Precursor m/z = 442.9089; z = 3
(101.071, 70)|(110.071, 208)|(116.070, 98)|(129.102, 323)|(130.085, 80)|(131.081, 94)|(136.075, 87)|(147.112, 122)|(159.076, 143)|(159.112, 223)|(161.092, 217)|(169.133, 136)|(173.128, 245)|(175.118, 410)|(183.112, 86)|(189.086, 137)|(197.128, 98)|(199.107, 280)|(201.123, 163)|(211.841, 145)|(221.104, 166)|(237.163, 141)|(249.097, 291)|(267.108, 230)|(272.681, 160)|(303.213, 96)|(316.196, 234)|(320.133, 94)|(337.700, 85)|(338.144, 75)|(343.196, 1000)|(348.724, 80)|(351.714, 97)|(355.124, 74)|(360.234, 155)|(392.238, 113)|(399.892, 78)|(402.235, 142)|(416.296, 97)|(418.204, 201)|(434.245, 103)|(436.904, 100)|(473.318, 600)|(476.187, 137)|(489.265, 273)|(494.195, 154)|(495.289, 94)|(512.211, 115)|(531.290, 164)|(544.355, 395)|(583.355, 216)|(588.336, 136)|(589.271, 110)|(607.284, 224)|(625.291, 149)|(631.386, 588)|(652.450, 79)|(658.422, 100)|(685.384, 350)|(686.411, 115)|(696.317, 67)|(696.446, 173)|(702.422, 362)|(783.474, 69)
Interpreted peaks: 110.07 (imm. H) | 131.08 (int(AS-CO)) | 159.08 (int(AS)) | 173.13 (int(SL-CO)) | 175.12 (y1) | 183.11 (int(SL-H2O)) | 201.12 (int(SL)) | 237.16 (y4^2) | 249.10 (b2-H2O) | 267.11 (b2) | 272.68 (y5^2) | 303.21 (y2) | 316.20 (y6^2) | 320.13 (b3-H2O) | 338.14 (b3) | 343.20 (int(LASA)) | 351.71 (y7^2) | 399.89 (y12^3) | 416.30 (y3) | 436.90 (prec-H2O^3) | 473.32 (y4) | 494.20 (b5-H2O) | 495.29 (y10^2) | 512.21 (b5) | 544.36 (y5) | 607.28 (b6-H2O) | 625.29 (b6) | 631.39 (y6) | 702.42 (y7)
Shortlist: {"EHASSLASAGLKR": 0.99}
PTMs: none; Molecular formula: C55H95N19O19; Bonds covered: 11 of 12; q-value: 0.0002; Measured neutral mass: 1325.705 Da; Order taken from the database: none

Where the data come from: Species listed for the study: Mus musculus and Rattus norvegicus. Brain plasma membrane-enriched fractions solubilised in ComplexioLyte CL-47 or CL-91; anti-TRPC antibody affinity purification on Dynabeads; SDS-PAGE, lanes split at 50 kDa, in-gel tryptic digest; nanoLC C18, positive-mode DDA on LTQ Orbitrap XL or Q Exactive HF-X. Recorded for this sample: material: brain plasma membrane-enriched fraction; genotype: TRPC1 knockout; treatment: affinity purification with anti-TRPC1 antibodies (1A+1B); extract: solubilised in ComplexioLyte CL-91. Enzyme: trypsin.